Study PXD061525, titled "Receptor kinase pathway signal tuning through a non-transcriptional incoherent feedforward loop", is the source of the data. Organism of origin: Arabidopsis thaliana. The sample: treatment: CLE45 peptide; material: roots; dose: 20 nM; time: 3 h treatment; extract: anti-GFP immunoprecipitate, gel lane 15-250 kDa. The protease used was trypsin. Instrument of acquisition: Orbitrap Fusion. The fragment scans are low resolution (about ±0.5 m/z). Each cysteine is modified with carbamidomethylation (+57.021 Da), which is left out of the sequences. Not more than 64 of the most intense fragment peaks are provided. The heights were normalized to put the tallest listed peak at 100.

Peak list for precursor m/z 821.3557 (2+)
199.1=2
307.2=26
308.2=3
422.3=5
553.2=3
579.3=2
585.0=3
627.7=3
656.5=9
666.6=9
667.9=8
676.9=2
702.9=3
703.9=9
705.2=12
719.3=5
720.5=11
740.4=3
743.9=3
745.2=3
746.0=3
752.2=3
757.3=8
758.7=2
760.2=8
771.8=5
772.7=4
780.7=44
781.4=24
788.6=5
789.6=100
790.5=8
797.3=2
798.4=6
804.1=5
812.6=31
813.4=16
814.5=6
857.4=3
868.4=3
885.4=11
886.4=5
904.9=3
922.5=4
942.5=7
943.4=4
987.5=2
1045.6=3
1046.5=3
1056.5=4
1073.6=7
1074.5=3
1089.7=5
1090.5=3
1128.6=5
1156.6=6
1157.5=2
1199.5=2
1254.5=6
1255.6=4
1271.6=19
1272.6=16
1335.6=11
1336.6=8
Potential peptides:
  QLREETGAGMM(ox)DCK (confidence 75%)
  QLREETGAGM(ox)MDCK (confidence 20%)
The fragments leave the site open.
Precursor neutral mass: 1640.697 Da
Fragment annotation, assuming the first:
y2 307.2
y3 422.3
b5 656.5
y6 or b6 757.3
p-H2O 2+ 812.6
b7 814.5
y8 885.4
y8 isotope 886.4
b9 942.5
b9 isotope 943.4
a10 1045.6
b10-NH3 1056.5
b10 1073.6
b10 isotope 1074.5
b12 1335.6
b12 isotope 1336.6